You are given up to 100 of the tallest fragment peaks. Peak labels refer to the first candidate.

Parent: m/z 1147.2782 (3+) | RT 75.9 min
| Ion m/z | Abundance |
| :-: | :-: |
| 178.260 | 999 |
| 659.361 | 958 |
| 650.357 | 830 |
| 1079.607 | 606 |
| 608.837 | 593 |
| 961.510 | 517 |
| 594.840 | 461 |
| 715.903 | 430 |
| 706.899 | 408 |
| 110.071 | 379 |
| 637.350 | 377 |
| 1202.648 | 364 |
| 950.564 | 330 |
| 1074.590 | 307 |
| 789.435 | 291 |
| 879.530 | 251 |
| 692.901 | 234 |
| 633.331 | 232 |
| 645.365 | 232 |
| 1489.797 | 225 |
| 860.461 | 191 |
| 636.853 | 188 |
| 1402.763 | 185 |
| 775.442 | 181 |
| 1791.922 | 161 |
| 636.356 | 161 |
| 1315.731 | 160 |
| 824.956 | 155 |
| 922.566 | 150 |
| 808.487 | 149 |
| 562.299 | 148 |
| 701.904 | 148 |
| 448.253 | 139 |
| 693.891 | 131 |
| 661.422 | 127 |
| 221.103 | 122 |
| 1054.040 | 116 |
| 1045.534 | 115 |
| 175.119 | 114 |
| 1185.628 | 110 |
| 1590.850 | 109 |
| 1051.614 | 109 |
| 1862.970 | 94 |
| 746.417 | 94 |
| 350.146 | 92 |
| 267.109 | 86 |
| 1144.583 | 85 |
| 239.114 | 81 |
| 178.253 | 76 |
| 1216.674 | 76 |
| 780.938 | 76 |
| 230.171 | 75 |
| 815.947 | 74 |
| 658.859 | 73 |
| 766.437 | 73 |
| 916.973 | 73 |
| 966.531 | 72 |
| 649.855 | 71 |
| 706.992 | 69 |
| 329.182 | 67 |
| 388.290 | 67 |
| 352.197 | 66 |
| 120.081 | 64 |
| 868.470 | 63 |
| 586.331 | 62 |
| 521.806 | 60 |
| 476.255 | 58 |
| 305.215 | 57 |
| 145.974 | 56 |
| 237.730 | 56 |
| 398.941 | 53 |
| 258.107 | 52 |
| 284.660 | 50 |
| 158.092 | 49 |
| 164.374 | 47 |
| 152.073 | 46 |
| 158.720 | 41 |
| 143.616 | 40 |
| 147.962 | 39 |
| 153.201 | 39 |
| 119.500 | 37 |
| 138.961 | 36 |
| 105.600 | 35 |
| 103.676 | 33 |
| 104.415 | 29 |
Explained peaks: 175.12 -> y1 | 448.25 -> y4 | 562.30 -> y5 | 633.33 -> y6 | 746.42 -> y7 | 860.46 -> y8 | 961.51 -> y9 | 1074.59 -> y10 | 1202.65 -> y11 | 1315.73 -> y12 | 1402.76 -> y13 | 1489.80 -> y14 | 1590.85 -> y15 | 1791.92 -> y17 | 1862.97 -> y18 | 661.42 -> b3 | 808.49 -> b4 | 879.53 -> b5 | 950.56 -> b6 | 1079.61 -> b7 | 1216.67 -> b8 | 608.84 -> b8++ | 659.36 -> b9++ | 715.90 -> b10++ | 789.44 -> b11++ | 824.96 -> b12++ | 868.47 -> b13++ | 158.09 -> y1-NH3 | 1185.63 -> y11-NH3 | 649.86 -> y12-NH3++ | 650.36 -> b9-H2O++ | 706.90 -> b10-H2O++ | 815.95 -> b12-H2O++ | 916.97 -> b14-NH3++ | 1054.04 -> b17-H2O++ | 922.57 -> a6 | 1051.61 -> a7 | 221.10 -> int HT-H2O | 239.11 -> int HT | 267.11 -> int EH | 329.18 -> int SLQ | 352.20 -> int HTI | 766.44 -> int DK[TMTpro]FA | 110.07 -> immonium H | 120.08 -> immonium F | 305.22 -> whole tag
Rank 1: LDK[TMTpro]FAAEHTIFASNTSSLQITNIANATTR
Assignment confidence: 99%
Could also be: -
PTMs: a TMTpro tag on K3
Elemental formula: C144[13C]7H244N40[15N]2O49
Cleavages seen: 24 of 28
Protein's organism: Mus musculus

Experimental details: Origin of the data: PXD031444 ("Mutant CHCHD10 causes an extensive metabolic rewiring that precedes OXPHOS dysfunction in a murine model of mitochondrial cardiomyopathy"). The sample was prepared from Mus musculus. Experimental condition: material: heart. Digestion was done with trypsin. Tandem mass spectra were obtained on Orbitrap Fusion Lumos by means of HCD fragmentation.